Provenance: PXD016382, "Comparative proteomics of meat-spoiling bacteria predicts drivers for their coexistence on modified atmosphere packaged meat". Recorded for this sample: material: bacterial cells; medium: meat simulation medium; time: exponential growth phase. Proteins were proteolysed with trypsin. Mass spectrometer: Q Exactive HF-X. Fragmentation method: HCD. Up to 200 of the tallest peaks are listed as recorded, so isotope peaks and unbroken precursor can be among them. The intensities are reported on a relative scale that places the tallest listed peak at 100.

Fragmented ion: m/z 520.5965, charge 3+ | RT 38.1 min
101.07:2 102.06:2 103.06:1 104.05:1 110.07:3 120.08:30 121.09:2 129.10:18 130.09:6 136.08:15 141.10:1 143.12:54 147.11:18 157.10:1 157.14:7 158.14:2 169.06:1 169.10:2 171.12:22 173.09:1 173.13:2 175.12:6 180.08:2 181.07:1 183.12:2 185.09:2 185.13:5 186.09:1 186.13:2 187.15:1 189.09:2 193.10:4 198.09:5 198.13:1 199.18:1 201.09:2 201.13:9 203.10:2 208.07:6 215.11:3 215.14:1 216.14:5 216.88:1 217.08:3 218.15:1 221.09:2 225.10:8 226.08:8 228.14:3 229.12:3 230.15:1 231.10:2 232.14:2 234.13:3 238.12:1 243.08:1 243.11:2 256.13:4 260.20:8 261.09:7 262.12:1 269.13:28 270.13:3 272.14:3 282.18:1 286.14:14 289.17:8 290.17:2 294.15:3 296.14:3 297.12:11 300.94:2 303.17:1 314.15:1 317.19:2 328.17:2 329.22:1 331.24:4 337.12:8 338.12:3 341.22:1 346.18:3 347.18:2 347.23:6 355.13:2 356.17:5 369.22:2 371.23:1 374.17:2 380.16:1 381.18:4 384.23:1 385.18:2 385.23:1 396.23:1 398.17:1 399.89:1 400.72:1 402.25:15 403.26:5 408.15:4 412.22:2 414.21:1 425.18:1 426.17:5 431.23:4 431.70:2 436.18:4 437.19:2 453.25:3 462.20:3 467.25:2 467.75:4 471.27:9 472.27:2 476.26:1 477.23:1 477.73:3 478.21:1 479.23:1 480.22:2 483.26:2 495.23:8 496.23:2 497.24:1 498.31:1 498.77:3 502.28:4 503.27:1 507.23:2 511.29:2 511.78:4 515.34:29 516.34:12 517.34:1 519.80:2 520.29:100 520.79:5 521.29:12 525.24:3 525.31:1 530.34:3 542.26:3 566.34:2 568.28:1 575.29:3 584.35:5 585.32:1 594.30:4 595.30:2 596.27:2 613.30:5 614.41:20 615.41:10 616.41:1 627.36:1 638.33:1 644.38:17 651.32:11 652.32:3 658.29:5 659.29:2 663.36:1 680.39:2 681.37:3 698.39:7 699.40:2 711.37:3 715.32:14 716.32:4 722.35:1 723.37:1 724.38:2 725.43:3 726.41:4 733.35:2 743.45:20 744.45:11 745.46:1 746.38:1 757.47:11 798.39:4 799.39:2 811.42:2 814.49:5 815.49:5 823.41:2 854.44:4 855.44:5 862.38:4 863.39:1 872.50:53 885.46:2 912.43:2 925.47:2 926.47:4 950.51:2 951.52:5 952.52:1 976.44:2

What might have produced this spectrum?
SKSPALNFGYNSM(+15.99)K (prob. 0.99)

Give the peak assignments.
120.08 F immonium, 129.10 y1-H2O, 147.11 y1, 136.08 Y immonium, 286.14 b3-NH3, 715.32 y6, 651.32 y6-CH4SO, 471.27 b5, 495.23 y4, 698.39 b7, 130.09 y1-NH3, 658.29 y5, 584.35 b6, 216.14 b2, 862.38 y7, 431.23 y4-CH4SO, 798.39 y7-CH4SO, 716.32 y6 iso1, 594.30 y5-CH4SO, 256.13 internal-SPA, 381.18 y3, 681.37 b7-NH3, 652.32 y6-CH4SO iso1, 453.25 b5-H2O, 294.15 y2, 121.09 F immonium iso1, 566.34 b6-H2O, 317.19 y3-CH4SO, 369.22 internal-SPAL, 595.30 y5-CH4SO iso1, 699.40 b7 iso1, 496.23 y4 iso1, 912.43 y8-CH4SO, 659.29 y5 iso1, 680.39 b7-H2O, 885.46 b9-NH3, 431.70 y7++, 799.39 y7-CH4SO iso1, 472.27 b5 iso1, 863.39 y7 iso1, 384.23 internal-KSPA, 198.13 b2-H2O, 303.17 b3, 396.23 internal-PALN, 282.18 internal-PAL, 230.15 y2-CH4SO, 238.12 internal-SPA-H2O, 104.05 M immonium